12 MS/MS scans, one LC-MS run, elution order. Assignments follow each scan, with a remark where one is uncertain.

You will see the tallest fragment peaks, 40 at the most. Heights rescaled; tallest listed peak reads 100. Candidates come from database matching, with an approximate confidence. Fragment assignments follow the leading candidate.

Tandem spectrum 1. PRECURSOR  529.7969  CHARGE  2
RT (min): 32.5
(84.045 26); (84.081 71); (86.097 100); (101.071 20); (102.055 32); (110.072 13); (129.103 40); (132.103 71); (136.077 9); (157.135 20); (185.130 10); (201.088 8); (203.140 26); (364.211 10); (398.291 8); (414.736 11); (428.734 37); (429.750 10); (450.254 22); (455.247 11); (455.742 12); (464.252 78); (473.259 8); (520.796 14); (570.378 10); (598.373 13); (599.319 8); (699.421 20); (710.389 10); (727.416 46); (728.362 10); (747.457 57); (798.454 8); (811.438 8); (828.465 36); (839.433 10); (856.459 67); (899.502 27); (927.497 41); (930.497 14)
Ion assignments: {"132.103": "y1 +L", "203.140": "y2 +A", "930.497": "y8", "398.291": "b3 +KLR", "598.373": "b5 +EA", "727.416": "b6 +E", "364.211": "b6^2", "856.459": "b7 +E", "428.734": "b7^2", "927.497": "b8 +A", "464.252": "b8^2", "185.130": "y2-H2O", "710.389": "b6-NH3", "839.433": "b7-NH3", "455.247": "b8-H2O^2", "455.742": "b8-NH3^2", "570.378": "a5", "699.421": "a6", "828.465": "a7", "899.502": "a8", "520.796": "precursor-H2O^2", "201.088": "EA internal", "84.045": "immonium E-H2O", "84.081": "immonium K-NH3", "86.097": "immonium L/I", "102.055": "immonium E"}
Top hit: KLREAEEAL (fairly high)
Elemental formula: C45H79N13O16
Matched intensity: 77%
Backbone bonds with an ion: 6 of 8
Source protein: Transcription initiation factor TFIID subunit 5 (TAF5, Q15542)

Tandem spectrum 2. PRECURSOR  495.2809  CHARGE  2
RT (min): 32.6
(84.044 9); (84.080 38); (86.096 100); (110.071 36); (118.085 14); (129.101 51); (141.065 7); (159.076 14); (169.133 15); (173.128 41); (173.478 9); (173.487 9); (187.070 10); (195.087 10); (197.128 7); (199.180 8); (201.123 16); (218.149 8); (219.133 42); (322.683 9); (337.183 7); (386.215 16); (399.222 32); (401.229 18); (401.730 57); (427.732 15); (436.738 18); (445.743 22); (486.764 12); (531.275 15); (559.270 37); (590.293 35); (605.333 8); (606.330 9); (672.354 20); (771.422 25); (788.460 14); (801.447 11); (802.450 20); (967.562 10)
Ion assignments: {"118.085": "y1 +V", "219.133": "y2 +T", "559.270": "b5", "672.354": "b6 +I", "771.422": "b7 +V", "386.215": "b7^2", "436.738": "b8^2 +T", "201.123": "y2-H2O", "427.732": "b8-H2O^2", "531.275": "a5", "486.764": "precursor-NH3^2", "195.087": "HG internal", "86.096": "immonium L/I", "110.071": "immonium H"}
Top hit: INHGHIVTV (fairly high)
Elemental formula: C44H72N14O12
Matched intensity: 44%
Backbone bonds with an ion: 4 of 8
Source protein: Retinol dehydrogenase 10 (RDH10, Q8IZV5)

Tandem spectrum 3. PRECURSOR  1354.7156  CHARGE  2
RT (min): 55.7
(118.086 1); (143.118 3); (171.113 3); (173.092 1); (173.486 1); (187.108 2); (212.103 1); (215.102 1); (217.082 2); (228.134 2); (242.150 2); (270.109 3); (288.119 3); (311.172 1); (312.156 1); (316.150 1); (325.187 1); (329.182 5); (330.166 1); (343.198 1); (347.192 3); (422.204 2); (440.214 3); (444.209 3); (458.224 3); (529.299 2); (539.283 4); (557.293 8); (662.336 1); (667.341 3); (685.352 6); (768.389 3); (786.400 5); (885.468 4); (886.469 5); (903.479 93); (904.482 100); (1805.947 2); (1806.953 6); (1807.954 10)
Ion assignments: nothing assigned
Top hit: not identified

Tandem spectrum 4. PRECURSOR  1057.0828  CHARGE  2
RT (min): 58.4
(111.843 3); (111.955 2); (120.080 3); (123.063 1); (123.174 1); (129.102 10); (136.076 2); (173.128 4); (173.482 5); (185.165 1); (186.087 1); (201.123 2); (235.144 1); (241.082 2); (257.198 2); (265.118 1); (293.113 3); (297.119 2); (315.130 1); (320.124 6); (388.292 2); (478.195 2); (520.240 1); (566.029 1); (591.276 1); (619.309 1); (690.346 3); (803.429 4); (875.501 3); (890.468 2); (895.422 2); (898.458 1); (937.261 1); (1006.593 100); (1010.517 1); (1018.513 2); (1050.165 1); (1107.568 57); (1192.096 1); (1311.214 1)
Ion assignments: nothing assigned
Top hit: not identified

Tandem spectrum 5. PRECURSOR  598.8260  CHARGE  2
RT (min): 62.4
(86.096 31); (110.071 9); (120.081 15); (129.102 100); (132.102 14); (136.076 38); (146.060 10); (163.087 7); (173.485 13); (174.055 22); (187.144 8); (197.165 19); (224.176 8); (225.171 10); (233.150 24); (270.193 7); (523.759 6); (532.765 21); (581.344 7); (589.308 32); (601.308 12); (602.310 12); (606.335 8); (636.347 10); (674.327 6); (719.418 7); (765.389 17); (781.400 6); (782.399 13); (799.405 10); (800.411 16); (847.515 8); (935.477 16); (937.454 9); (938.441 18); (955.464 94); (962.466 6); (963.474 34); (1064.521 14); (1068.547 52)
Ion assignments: nothing assigned
Top hit: no peptide assigned

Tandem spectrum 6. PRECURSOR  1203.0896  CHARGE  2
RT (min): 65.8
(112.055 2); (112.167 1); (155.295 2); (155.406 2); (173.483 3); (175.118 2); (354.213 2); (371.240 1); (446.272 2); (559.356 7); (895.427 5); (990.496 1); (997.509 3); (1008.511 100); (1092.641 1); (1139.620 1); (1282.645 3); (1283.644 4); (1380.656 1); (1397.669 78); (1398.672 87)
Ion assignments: nothing assigned
Top hit: no reliable match

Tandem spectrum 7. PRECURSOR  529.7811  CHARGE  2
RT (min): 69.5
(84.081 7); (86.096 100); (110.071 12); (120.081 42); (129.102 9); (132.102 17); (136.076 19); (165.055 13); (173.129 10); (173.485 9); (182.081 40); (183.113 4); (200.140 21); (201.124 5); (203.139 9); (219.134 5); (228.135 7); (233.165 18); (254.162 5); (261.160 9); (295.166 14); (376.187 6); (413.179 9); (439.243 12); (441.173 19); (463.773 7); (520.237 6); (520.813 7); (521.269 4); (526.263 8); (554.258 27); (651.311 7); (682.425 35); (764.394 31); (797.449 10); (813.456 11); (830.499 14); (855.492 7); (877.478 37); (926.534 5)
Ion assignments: {"182.081": "y1 +Y", "295.166": "y2 +L", "441.173": "b4", "554.258": "b5 +I", "651.311": "b6 +P", "764.394": "b7 +I", "877.478": "b8 +L", "439.243": "b8^2", "413.179": "a4", "526.263": "a5", "521.269": "precursor-NH3^2", "86.096": "immonium L/I", "110.071": "immonium H", "136.076": "immonium Y"}
Top hit: STDHIPILY (fairly high)
Elemental formula: C49H75N11O15
Matched intensity: 53%
Backbone bonds with an ion: 5 of 8
Source protein: Glutamine--fructose-6-phosphate aminotransferase [isomerizing] 1 (GFPT1, Q06210)

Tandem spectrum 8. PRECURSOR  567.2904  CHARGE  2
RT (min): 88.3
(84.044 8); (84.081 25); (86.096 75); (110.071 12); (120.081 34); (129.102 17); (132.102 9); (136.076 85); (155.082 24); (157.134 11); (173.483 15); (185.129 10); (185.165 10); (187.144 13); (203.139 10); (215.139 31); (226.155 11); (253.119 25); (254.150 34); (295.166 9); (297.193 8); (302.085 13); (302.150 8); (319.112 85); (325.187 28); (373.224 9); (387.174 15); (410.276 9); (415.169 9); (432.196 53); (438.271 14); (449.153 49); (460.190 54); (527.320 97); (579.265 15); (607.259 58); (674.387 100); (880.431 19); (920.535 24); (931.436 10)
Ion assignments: nothing assigned
Top hit: unidentified

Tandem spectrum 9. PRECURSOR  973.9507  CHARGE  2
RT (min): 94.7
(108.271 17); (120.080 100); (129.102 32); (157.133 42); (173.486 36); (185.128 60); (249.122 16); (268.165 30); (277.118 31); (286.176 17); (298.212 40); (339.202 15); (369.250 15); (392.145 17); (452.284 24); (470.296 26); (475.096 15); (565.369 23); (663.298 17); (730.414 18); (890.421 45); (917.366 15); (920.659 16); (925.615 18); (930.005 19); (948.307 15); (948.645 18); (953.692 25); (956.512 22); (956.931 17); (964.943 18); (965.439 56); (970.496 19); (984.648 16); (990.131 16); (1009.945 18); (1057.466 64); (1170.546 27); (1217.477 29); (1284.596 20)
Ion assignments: nothing assigned
Top hit: unidentified

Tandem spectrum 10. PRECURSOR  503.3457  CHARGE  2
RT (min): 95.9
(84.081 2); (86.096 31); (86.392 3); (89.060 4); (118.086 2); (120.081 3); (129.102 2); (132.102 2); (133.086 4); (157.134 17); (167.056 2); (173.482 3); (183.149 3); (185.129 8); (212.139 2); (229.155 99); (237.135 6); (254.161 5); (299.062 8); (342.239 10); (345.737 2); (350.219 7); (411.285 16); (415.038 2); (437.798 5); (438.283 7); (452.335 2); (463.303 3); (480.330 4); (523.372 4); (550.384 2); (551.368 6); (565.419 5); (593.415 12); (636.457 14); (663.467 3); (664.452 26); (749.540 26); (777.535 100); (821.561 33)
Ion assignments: {"132.102": "y1 +L", "229.155": "y2 +P", "342.239": "y3 +L", "821.561": "y7", "411.285": "y7^2", "185.129": "b2 +AL", "438.283": "b4 +PR", "551.368": "b5 +L", "664.452": "b6 +L", "777.535": "b7 +L", "437.798": "b8^2 +P", "157.134": "a2", "523.372": "a5", "636.457": "a6", "749.540": "a7", "254.161": "PR internal", "480.330": "LPRL internal", "593.415": "PRLLL internal", "86.096": "immonium L/I"}
Top hit: ALPRLLLPL (fairly high)
Elemental formula: C49H88N12O10
Matched intensity: 86%
Backbone bonds with an ion: 6 of 8
Source protein: Frizzled-2 (FZD2, Q14332)

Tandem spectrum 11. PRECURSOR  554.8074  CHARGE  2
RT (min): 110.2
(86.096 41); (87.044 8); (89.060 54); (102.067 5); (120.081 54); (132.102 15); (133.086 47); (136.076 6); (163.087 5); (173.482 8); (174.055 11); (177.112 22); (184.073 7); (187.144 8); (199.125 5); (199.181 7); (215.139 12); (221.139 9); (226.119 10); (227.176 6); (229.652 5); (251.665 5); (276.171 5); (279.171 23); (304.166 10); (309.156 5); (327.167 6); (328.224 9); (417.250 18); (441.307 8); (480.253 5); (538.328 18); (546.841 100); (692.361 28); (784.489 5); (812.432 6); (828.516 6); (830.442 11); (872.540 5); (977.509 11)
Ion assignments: nothing assigned
Top hit: no confident match

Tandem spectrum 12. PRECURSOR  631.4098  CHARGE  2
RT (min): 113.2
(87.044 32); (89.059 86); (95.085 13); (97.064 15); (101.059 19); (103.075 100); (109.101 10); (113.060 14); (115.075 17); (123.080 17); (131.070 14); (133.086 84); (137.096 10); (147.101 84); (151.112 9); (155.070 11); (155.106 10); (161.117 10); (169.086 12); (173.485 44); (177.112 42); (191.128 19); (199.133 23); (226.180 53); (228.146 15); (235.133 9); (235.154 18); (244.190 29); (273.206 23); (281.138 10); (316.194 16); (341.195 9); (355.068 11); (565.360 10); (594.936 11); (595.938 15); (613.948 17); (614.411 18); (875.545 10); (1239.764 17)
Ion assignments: nothing assigned
Top hit: unidentified

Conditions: Derived from Homo sapiens. Sample details: run type: fraction series; strain: SK-N-MC expressing HLA-A*02:01; material: cells; health: Ewing sarcoma; treatment: interferon gamma; dose: 100 IU/mL; time: 24 h; extract: HLA class I peptides (bb7.2 immunoprecipitation); fraction: 4. Digestion enzyme: none used. Precursors were fragmented using HCD; instrument: Orbitrap Fusion.